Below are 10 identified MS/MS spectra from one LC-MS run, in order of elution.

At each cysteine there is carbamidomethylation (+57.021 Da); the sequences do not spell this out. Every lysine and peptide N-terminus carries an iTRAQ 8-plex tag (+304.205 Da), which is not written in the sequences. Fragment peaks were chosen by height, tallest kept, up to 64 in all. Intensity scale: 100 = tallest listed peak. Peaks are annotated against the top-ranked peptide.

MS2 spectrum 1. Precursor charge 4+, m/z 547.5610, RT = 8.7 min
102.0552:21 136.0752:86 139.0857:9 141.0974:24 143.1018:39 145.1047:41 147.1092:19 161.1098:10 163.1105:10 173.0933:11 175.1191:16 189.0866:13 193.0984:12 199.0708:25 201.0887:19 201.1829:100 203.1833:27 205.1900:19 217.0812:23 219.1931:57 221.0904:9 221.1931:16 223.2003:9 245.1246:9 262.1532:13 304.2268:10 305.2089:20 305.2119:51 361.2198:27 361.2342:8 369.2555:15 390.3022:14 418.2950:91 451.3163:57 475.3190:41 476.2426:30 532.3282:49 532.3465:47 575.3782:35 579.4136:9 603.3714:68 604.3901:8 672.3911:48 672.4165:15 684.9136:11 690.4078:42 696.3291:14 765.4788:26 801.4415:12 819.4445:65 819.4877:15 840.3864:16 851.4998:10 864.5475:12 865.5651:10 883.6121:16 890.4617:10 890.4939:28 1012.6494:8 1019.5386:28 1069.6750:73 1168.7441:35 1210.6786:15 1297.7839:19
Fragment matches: 451.3163 -> y1 +K; 883.6121 -> y2 +K; 1012.6494 -> y3 +E; 1069.6750 -> y4 +G; 1168.7441 -> y5 +V; 1297.7839 -> y6 +E; 684.9136 -> y7++ +A; 418.2950 -> b1 +I; 475.3190 -> b2 +G; 532.3282 -> b3 +G; 603.3714 -> b4 +A; 690.4078 -> b5 +S; 819.4445 -> b6 +E; 890.4939 -> b7 +A; 1019.5386 -> b8 +E; 672.3911 -> b5-H2O; 801.4415 -> b6-H2O; 390.3022 -> a1; 575.3782 -> a4; 189.0866 -> SE-CO internal; 199.0708 -> SE-H2O internal; 217.0812 -> SE internal; 102.0552 -> imm(E); 305.2119 -> intact tag
Top hit: IGGASEAEVGEKK, 0.99
Calculated monoisotopic mass: 2186.2675 Da | Backbone bonds with an ion: 12 of 12

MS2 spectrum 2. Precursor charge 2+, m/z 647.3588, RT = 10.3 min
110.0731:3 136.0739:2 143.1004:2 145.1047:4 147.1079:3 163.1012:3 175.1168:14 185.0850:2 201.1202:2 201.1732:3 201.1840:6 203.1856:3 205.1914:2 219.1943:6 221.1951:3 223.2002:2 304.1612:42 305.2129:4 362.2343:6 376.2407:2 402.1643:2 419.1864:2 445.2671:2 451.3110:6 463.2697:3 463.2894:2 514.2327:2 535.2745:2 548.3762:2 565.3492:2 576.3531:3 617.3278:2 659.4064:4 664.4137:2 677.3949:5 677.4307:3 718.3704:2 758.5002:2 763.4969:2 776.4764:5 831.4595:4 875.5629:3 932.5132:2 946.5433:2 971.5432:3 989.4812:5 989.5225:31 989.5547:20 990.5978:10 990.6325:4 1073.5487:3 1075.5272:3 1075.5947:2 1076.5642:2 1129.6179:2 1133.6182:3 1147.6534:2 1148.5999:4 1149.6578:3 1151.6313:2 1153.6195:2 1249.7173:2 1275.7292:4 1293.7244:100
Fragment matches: 175.1168 -> y1 +R; 304.1612 -> y2 +E; 419.1864 -> y3 +D; 617.3278 -> y5 +VV; 718.3704 -> y6 +T; 831.4595 -> y7 +L; 932.5132 -> y8 +T; 362.2343 -> b1 +G; 463.2894 -> b2 +T; 776.4764 -> b5 +LTV; 875.5629 -> b6 +V; 402.1643 -> y3-NH3; 445.2671 -> b2-H2O; 659.4064 -> b4-H2O; 548.3762 -> a3; 1293.7244 -> precursor; 305.2129 -> intact tag
Top hit: GTLTVVDER, 0.99
Calculated monoisotopic mass: 1292.7243 Da | Backbone bonds with an ion: 8 of 8

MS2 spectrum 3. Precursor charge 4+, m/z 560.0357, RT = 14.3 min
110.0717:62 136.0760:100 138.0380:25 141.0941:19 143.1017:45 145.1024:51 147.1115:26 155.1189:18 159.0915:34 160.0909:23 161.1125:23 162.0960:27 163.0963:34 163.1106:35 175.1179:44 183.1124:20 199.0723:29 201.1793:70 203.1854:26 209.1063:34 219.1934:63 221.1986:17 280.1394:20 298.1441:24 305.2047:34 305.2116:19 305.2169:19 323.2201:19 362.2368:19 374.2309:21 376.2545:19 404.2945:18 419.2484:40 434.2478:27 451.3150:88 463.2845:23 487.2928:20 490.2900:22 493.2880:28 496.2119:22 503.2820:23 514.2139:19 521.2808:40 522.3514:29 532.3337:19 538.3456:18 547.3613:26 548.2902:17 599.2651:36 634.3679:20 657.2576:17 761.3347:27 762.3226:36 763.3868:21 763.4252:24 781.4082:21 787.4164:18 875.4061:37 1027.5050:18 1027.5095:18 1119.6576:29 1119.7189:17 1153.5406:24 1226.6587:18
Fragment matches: 175.1179 -> y1 +R; 761.3347 -> y6; 1153.5406 -> y10; 434.2478 -> b1 +E; 521.2808 -> b2 +S; 634.3679 -> b3 +L; 1226.6587 -> b9; 503.2820 -> b2-H2O; 493.2880 -> a2; 110.0717 -> imm(H); 305.2116 -> intact tag
Top hit: ESLEIAHAAHLEAEEQR, 0.99
Calculated monoisotopic mass: 2236.1391 Da | Backbone bonds with an ion: 7 of 16

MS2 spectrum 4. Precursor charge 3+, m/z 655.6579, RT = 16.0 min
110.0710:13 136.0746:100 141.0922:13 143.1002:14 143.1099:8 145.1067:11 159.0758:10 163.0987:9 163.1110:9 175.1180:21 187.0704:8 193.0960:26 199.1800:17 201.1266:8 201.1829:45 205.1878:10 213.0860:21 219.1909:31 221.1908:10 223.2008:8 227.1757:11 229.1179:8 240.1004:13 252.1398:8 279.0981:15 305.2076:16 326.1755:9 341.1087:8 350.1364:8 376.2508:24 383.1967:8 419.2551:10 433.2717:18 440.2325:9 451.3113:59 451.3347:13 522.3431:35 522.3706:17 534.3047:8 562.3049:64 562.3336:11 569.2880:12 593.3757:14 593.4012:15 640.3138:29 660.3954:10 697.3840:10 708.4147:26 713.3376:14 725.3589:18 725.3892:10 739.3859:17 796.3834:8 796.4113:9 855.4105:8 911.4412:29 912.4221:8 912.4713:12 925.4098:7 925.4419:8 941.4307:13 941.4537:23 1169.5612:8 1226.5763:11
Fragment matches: 175.1180 -> y1 +R; 440.2325 -> y3 +QH; 569.2880 -> y4 +E; 640.3138 -> y5 +A; 739.3859 -> y6 +V; 941.4537 -> y8 +SD; 1169.5612 -> y10 +DL; 376.2508 -> b1 +A; 433.2717 -> b2 +G; 562.3049 -> b3 +E; 725.3892 -> b4 +Y; 796.4113 -> b5 +A; 911.4412 -> b6 +D; 1226.5763 -> b9 +LSD; 697.3840 -> a4; 350.1364 -> GEY internal; 110.0710 -> imm(H); 136.0746 -> imm(Y)
Top hit: AGEYADLSDVAEQHR, 0.99
Calculated monoisotopic mass: 1963.9542 Da | Backbone bonds with an ion: 12 of 14

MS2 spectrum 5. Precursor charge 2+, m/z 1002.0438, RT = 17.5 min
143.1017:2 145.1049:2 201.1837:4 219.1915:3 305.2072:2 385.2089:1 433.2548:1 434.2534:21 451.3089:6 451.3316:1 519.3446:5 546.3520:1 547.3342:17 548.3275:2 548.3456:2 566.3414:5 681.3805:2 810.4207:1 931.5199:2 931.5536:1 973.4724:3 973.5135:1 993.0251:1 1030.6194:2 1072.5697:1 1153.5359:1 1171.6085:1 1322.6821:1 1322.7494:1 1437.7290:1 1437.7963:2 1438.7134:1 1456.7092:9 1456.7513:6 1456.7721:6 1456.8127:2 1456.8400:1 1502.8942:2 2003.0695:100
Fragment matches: 566.3414 -> y2 +DK; 681.3805 -> y3 +D; 810.4207 -> y4 +E; 973.4724 -> y5 +Y; 1171.6085 -> y7 +VV; 1456.7513 -> y10 +PST; 434.2534 -> b1 +E; 547.3342 -> b2 +I; 931.5536 -> b6; 1030.6194 -> b7 +V; 1437.7290 -> b10 +YED; 548.3275 -> y2-H2O; 1438.7134 -> y10-H2O; 519.3446 -> a2; 993.0251 -> precursor-H2O++; 2003.0695 -> precursor; 385.2089 -> PSTV internal
Top hit: EIPSTVVYEDDK, 0.99
Calculated monoisotopic mass: 2002.0720 Da | Backbone bonds with an ion: 8 of 11

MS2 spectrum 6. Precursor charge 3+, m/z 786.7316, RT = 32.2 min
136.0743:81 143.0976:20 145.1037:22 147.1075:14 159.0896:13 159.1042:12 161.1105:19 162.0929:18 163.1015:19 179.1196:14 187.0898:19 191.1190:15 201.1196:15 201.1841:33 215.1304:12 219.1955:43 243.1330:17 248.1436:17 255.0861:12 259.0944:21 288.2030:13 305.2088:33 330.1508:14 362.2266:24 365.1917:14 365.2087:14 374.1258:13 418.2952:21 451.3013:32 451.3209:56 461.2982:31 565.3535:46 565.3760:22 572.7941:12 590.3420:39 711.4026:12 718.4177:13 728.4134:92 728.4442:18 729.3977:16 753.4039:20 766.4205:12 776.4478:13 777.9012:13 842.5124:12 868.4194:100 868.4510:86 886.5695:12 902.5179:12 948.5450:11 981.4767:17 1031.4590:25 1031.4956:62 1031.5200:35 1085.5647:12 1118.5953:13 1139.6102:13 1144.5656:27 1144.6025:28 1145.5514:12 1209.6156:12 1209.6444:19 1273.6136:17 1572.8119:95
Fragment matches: 451.3209 -> y1 +K; 565.3535 -> y2 +N; 728.4134 -> y3 +Y; 1085.5647 -> y6 +EDI; 362.2266 -> b1 +G; 461.2982 -> b2 +V; 590.3420 -> b3 +E; 753.4039 -> b4 +Y; 868.4194 -> b5 +D; 1031.4956 -> b6 +Y; 1144.5656 -> b7 +I; 1273.6136 -> b8 +E; 711.4026 -> y3-NH3; 136.0743 -> imm(Y); 305.2088 -> intact tag
Top hit: GVEYDYIEEDIYNK, 0.99
Calculated monoisotopic mass: 2357.1888 Da | Backbone bonds with an ion: 11 of 13

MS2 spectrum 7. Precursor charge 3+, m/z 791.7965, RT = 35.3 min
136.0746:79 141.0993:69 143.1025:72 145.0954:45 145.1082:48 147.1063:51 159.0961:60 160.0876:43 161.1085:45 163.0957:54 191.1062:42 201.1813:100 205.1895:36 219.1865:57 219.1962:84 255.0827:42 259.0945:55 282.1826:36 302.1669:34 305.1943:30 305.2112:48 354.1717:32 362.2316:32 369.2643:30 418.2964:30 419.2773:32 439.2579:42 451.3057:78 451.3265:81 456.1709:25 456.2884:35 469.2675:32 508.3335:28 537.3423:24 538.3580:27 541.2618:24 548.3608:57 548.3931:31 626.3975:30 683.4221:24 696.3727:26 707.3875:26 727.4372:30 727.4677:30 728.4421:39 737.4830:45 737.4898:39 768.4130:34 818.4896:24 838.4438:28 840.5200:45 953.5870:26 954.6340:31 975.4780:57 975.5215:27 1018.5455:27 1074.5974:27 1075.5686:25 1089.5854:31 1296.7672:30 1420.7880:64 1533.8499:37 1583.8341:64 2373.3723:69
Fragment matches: 456.2884 -> y4; 626.3975 -> y6 +GL; 727.4372 -> y7 +T; 840.5200 -> y8 +L; 953.5870 -> y9 +I; 369.2643 -> b1++ +K; 1420.7880 -> b7; 1533.8499 -> b8 +I; 439.2579 -> y4-NH3; 305.1943 -> y6-NH3++; 2373.3723 -> precursor; 305.2112 -> intact tag
Top hit: KPEDNLDILTGLPAIR, 0.90
Calculated monoisotopic mass: 2372.3889 Da | Backbone bonds with an ion: 6 of 15

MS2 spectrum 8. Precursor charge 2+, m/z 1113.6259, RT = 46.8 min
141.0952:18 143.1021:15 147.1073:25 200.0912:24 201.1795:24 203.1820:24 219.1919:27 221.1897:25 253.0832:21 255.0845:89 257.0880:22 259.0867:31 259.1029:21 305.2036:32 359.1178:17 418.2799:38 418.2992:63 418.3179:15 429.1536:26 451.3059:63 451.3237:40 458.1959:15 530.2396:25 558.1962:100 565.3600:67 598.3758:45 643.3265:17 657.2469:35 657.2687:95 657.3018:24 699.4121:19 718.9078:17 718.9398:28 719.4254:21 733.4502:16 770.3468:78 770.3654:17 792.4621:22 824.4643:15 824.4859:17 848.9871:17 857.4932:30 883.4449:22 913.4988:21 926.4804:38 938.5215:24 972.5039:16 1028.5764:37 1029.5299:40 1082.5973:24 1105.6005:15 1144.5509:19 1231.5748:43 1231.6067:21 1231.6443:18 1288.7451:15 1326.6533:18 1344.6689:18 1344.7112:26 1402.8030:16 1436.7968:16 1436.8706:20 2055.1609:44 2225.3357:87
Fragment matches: 451.3237 -> y1 +K; 598.3758 -> y2 +F; 824.4859 -> y4 +PE; 938.5215 -> y5 +N; 418.2992 -> b1 +I; 565.3600 -> b2 +F; 733.4502 -> b4 +PA; 1288.7451 -> b9; 1402.8030 -> b10 +N
Top hit: IFPAVLDVENPEFK, 0.99
Calculated monoisotopic mass: 2225.2557 Da | Backbone bonds with an ion: 7 of 13

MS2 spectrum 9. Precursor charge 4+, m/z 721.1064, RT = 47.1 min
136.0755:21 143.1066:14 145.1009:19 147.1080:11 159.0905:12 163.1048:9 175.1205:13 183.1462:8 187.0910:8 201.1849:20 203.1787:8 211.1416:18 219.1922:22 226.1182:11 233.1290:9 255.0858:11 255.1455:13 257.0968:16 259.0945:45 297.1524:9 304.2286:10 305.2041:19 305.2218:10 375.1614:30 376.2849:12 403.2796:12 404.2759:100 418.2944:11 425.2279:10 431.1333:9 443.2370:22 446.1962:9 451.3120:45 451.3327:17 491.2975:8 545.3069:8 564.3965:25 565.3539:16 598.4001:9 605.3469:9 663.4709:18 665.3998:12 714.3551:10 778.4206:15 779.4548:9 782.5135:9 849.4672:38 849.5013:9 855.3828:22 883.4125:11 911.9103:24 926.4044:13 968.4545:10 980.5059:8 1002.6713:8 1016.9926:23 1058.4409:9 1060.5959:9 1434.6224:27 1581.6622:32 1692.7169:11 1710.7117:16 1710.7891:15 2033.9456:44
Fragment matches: 175.1205 -> y1 +R; 443.2370 -> y4 +GNP; 714.3551 -> y6 +RD; 1434.6224 -> y13; 1581.6622 -> y14 +F; 855.3828 -> y15++ +Q; 911.9103 -> y16++ +I; 968.4545 -> y17++ +L; 1016.9926 -> y18++ +P; 404.2759 -> b1 +V; 778.4206 -> b4 +PYN; 849.4672 -> b5 +A; 255.1455 -> y2-NH3; 926.4044 -> y9-NH3; 1692.7169 -> y15-NH3; 376.2849 -> a1; 375.1614 -> PYN internal; 136.0755 -> imm(Y); 159.0905 -> imm(W)
Top hit: VPYNAPLIQFSSWMGGDRDGNPR, 0.90
Calculated monoisotopic mass: 2880.4284 Da | Backbone bonds with an ion: 11 of 22

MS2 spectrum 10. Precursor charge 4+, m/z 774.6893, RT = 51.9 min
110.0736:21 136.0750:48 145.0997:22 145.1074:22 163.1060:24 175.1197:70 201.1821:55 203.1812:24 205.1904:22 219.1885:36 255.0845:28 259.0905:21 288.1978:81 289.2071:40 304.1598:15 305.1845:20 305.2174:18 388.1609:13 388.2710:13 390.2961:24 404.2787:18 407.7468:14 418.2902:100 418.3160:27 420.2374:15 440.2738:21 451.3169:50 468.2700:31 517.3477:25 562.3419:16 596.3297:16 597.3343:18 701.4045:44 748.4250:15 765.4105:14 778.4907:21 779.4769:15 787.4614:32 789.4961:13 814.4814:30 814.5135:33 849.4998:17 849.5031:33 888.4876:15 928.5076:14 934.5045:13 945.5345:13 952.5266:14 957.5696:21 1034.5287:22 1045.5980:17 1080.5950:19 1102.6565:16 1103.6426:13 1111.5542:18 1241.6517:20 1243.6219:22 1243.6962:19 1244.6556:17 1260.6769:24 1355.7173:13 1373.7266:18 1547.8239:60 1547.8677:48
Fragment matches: 451.3169 -> y1 +K; 418.2902 -> b1 +I; 701.4045 -> b4 +PAD; 814.5135 -> b5 +I; 1103.6426 -> b8 +FAA; 390.2961 -> a1
Top hit: IPADIFAALEPIKDNEEAVK, 0.90
Calculated monoisotopic mass: 3094.7682 Da | Backbone bonds with an ion: 5 of 19

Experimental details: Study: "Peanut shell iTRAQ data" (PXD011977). Species sampled: Arachis hypogaea. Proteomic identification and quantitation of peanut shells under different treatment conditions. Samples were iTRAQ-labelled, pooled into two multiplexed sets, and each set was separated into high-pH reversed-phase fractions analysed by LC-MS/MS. The sample: run type: fraction series; material: shell; extract: high-pH reversed-phase peptide fraction; itraq channels: mixed treatment conditions. For digestion, trypsin was used. Which instrument? TripleTOF 5600.